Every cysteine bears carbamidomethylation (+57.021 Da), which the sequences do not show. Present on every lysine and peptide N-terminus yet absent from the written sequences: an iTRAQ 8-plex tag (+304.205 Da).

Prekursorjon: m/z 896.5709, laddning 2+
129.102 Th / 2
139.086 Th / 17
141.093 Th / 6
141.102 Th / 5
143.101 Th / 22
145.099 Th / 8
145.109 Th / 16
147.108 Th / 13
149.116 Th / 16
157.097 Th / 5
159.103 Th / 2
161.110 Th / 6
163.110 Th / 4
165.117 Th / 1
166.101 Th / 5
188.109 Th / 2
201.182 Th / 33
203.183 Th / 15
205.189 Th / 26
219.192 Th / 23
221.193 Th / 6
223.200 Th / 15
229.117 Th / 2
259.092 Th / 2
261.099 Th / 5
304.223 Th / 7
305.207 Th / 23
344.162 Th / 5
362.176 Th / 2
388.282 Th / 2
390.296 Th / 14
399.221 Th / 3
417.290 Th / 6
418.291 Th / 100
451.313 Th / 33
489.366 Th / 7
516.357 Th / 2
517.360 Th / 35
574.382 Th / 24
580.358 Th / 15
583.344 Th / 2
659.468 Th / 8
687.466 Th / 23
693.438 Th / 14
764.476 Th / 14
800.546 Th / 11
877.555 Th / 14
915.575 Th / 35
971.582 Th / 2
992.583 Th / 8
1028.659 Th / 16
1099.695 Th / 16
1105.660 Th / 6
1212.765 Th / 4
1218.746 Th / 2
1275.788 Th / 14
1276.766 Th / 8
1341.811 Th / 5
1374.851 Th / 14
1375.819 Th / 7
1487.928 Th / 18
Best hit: LVGLLDLALEK - 99%
Modified residues: only the fixed ones; Calculated monoisotopic mass: 1791.1331 Da; Precursor error: -3.3 ppm; Share of listed intensity explained: 60%; Backbone bonds with an ion: 10 of 10; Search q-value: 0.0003; Observed mass: 1791.127 Da
Explained peaks: 129.10 (int(VG-CO)) | 157.10 (int(VG)) | 229.12 (int(LD)) | 305.21 (intact tag) | 390.30 (a1) | 399.22 (int(GLLD)) | 418.29 (b1) | 451.31 (y1) | 489.37 (a2) | 517.36 (b2) | 574.38 (b3) | 580.36 (y2) | 659.47 (a4) | 687.47 (b4) | 693.44 (y3) | 764.48 (y4) | 800.55 (b5) | 877.56 (y5) | 915.58 (b6) | 992.58 (y6) | 1028.66 (b7) | 1099.70 (b8) | 1105.66 (y7) | 1212.77 (b9) | 1218.75 (y8) | 1275.79 (y9) | 1341.81 (b10) | 1374.85 (y10)

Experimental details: The sample was digested using trypsin. Instrument | Q Exactive.